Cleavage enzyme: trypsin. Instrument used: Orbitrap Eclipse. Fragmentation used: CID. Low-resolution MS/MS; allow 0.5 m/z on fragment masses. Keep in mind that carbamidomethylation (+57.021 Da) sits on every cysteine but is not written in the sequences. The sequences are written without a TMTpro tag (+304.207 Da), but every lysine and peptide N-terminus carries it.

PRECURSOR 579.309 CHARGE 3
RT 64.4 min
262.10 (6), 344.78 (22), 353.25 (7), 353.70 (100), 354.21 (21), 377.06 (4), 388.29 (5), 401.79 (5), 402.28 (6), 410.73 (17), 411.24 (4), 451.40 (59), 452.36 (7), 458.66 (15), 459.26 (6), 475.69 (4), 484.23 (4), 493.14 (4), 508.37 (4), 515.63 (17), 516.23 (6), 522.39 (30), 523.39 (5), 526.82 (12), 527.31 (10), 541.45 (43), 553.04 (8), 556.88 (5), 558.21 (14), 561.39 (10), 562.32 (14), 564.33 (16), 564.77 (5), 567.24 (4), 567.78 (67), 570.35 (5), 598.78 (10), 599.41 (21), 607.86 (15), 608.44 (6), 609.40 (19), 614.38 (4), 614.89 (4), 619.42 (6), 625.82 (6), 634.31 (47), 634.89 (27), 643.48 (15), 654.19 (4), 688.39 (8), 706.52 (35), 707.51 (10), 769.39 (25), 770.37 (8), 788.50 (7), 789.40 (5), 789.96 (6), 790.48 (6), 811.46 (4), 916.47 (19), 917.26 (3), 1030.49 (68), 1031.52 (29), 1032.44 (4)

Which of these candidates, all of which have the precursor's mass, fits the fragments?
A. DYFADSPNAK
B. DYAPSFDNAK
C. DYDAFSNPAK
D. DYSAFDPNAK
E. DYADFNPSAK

(E)

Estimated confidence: very strong, 99%
What each peak is:
  353.70 y4^2+
  410.73 y5^2+
  451.40 y1
  452.36 y1 iso1
  458.66 b5^2+
  484.23 y6^2+
  515.63 b6^2+
  522.39 y2
  523.39 y2 iso1
  564.33 b7^2+
  598.78 b8-H2O^2+
  607.86 b8^2+
  609.40 y3
  634.31 b9-H2O^2+
  643.48 b9^2+
  688.39 y4-H2O
  706.52 y4
  707.51 y4 iso1
  769.39 b4
  770.37 b4 iso1
  916.47 b5
  1030.49 b6
  1031.52 b6 iso1